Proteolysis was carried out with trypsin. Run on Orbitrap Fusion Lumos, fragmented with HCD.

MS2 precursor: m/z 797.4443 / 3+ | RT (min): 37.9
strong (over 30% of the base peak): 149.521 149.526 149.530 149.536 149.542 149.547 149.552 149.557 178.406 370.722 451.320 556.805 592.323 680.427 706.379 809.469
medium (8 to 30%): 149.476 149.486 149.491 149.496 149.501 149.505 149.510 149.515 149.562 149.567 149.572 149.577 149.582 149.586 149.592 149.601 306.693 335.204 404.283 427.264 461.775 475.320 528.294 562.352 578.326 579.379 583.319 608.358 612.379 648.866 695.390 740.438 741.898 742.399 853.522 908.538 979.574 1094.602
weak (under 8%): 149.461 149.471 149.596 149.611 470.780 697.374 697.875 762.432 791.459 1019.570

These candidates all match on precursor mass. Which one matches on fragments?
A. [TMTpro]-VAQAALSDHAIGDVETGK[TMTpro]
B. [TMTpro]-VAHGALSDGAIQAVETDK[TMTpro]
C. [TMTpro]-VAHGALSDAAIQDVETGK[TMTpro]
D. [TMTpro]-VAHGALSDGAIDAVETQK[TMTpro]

Answer: D
For the b and y ions, the match counts are 3 for A, 16 for B, 12 for C and 23 for D.

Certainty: high, 99%
Assignments:
| m/z | ion |
|---|---|
| 592.323 | b10 2+ |
| 556.805 | b9 2+ |
| 706.379 | b12 2+ |
| 451.320 | y1 |
| 370.722 | b5 2+ |
| 809.469 | y4 |
| 680.427 | y3 |
| 427.264 | b6 2+ |
| 528.294 | b8 2+ |
| 335.204 | b4 2+ |
| 742.399 | b13 2+ isotope |
| 741.898 | b13 2+ |
| 579.379 | y2 |
| 1094.602 | y7 |
| 908.538 | y5 |
| 612.379 | b3 |
| 740.438 | b5 |
| 853.522 | b6 |
| 979.574 | y6 |
| 648.866 | b11 2+ |
| 475.320 | b2 |
| 306.693 | b3 2+ |
| 461.775 | b7-H2O 2+ |
| 562.352 | y2-NH3 |
| 583.319 | b10-H2O 2+ |
| 404.283 | b1 |
| 470.780 | b7 2+ |
| 697.875 | b12-H2O 2+ isotope |
| 791.459 | y4-H2O |
| 697.374 | b12-H2O 2+ |